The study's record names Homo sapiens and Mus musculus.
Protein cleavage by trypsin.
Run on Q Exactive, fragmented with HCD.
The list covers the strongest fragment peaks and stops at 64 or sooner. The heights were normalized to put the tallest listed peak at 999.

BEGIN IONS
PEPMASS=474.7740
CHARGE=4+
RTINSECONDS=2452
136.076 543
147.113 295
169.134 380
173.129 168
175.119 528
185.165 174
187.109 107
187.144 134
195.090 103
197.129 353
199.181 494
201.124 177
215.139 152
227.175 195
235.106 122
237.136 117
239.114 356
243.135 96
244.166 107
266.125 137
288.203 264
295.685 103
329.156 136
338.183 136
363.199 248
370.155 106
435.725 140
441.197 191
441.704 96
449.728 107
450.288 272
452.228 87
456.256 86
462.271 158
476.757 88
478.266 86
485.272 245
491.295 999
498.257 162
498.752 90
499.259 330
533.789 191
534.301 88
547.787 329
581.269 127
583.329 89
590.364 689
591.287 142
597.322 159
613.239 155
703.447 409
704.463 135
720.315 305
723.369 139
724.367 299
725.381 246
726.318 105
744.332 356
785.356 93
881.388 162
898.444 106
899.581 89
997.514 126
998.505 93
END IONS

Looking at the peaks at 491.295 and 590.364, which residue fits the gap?
Subtraction gives 99.069, which matches the residue mass of valine (V) (99.068).

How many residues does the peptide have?
Peptide length = 17 residues.

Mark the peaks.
{"y1": 147.113, "b3": 266.125, "y5^2+": 295.685, "b8^2+": 449.728, "y8^2+": 450.288, "y4": 491.295, "b9^2+": 499.259, "b10^2+": 547.787, "y5": 590.364, "b11^2+": 597.322, "y6": 703.447, "b7": 785.356, "b8": 898.444, "b9": 997.514}

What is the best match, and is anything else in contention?
1) AGHFDKEIVPVLVSTRK: 99%

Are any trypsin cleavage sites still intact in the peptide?
2 missed: after K6 and R16.

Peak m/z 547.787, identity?
Peak at m/z 547.787, assigned b10^2+: the first 10 residues (AGHFDKEIVP), charge 2+.